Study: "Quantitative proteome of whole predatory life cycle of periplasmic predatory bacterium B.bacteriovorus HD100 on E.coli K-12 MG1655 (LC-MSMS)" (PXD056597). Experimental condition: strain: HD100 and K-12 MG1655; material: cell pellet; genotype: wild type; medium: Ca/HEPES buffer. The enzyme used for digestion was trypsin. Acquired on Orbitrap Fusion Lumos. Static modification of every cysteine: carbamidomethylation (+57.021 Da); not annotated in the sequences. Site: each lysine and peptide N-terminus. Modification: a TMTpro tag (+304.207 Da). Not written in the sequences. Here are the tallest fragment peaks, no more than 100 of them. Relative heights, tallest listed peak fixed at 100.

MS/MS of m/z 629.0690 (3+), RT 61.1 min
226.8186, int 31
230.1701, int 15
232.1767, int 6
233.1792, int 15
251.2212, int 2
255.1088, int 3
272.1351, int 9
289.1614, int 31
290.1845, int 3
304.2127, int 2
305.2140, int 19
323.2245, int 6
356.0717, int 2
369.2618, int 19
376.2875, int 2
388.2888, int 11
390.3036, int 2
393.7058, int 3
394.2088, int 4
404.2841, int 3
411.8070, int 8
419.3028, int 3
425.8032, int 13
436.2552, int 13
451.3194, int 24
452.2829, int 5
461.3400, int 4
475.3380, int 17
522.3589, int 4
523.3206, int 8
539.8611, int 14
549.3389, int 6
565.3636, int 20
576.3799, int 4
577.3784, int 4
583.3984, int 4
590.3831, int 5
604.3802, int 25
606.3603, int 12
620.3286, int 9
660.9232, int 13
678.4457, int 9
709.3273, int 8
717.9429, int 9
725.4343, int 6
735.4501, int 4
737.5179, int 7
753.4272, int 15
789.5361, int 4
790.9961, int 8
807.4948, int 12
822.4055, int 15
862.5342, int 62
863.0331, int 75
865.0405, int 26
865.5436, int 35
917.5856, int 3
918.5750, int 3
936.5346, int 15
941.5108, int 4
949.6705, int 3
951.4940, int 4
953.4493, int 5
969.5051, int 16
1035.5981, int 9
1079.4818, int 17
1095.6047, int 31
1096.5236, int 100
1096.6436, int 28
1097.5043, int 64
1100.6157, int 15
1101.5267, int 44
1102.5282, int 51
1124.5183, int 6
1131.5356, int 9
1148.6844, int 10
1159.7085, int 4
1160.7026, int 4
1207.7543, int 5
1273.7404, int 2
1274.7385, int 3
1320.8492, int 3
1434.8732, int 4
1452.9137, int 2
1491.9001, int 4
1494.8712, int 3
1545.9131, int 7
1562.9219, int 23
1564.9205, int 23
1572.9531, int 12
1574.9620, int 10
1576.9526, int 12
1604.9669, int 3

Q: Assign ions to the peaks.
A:
y1+ +K	451.3194
y2+ +N	565.3636
y3+ +L	678.4457
y4+ +E	807.4948
y5+ +E	936.5346
y6+ +V	1035.5981
y7+ +I	1148.6844
b1+ +K	737.5179
b1++	369.2618
b2++ +I	425.8032
b3+ +V	949.6705
b3++	475.3380
b4++ +E	539.8611
b5+ +E	1207.7543
b5++	604.3802
b6+ +L	1320.8492
b6++	660.9232
b7+ +N	1434.8732
b7++	717.9429
intact tag	305.2140

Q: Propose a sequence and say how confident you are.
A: KIVEELNK
Estimated probability: 99%
Another precursor seems to contribute: MLGFSENR [z=2] - y2+ 289.1614, b2+ 549.3389, b3+ 606.3603, y6+ 709.3273, b4+ 753.4272, y7+ 822.4055, b6+ 969.5051